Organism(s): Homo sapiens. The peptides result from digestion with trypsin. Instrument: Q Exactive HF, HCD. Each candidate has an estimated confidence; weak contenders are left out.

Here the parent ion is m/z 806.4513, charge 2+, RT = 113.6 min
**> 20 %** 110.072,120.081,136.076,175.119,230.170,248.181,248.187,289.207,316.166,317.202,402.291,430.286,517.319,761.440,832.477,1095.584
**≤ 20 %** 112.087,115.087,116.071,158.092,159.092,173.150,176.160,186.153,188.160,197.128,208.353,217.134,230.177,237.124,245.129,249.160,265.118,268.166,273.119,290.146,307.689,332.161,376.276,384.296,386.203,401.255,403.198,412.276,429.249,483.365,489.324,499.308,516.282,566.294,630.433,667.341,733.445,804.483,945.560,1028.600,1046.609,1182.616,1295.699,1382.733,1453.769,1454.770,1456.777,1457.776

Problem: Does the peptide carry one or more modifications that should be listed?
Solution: Yes: a TMT 6/10/11-plex tag on the N-terminus.

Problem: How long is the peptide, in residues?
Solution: A total of 12 residues.

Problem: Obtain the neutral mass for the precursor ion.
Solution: 1610.888 Da, obtained as 2 × (m/z − 1.00728).

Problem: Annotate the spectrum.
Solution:
112.087  imm. R-NH3
120.081  imm. F
136.076  imm. Y
158.092  y1-NH3
175.119  y1
217.134  internal PF-CO
230.170  whole tag
237.124  internal TY-CO
245.129  internal PF
265.118  internal TY
273.119  y2-NH3
289.207  a1
290.146  y2
316.166  internal PFA
317.202  b1
332.161  internal SPF
386.203  y3-NH3
402.291  a2
403.198  internal SPFA
412.276  b2-H2O
429.249  internal PFAI
430.286  b2
489.324  a3
499.308  b3-H2O
517.319  b3
566.294  y4
667.341  y5
733.445  a5
761.440  b5
804.483  a6
832.477  b6
945.560  b7
1028.600  b8-H2O
1046.609  b8
1095.584  y9
1182.616  y10
1295.699  y11

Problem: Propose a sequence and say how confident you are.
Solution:
#1 [+229.1629]-SLSPFAITYLDR	0.99

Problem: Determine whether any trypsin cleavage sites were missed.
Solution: It has none.

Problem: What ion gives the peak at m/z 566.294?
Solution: m/z 566.294 is assigned as y4, that is, the last 4 residues (YLDR), charge 1+.

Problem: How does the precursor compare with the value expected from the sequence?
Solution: Theoretical m/z 806.4508; mass error +0.6 ppm.

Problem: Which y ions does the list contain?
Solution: y1, y2, y4, y5, y9, y10 and y11.